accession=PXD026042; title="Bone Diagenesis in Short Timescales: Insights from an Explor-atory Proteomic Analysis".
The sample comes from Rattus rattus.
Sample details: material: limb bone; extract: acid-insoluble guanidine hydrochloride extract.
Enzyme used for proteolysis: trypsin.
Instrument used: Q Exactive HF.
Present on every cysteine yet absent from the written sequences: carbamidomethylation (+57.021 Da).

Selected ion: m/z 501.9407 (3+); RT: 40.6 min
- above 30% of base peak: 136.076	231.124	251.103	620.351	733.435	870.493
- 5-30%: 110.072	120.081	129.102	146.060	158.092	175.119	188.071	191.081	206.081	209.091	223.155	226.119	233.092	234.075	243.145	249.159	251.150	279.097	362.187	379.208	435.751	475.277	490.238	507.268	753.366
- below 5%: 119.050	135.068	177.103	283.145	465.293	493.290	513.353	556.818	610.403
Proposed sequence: DYLNKHLLQGFR
Assignment confidence: confident, 99%
Elemental formula: C69H106N20O18; Monoisotopic mass: 1502.7994 Da; Mass error: +0.6 ppm; Bonds covered: 8 of 11; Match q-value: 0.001; Protein match: Alpha-2-HS-glycoprotein (Ahsg, P24090); Position in protein: 46-57; Observed mass: 1502.800 Da
Fragment assignments: {"175.12": "y1", "379.21": "y3", "507.27": "y4", "620.35": "y5", "733.44": "y6", "870.49": "y7", "435.75": "y7 2+", "556.82": "y9 2+", "279.10": "b2", "158.09": "y1-NH3", "490.24": "y4-NH3", "753.37": "b6-H2O", "251.10": "a2", "223.16": "int HL-CO", "243.15": "int NK", "251.15": "int HL", "493.29": "int LNKH", "110.07": "imm H", "120.08": "imm F", "136.08": "imm Y"}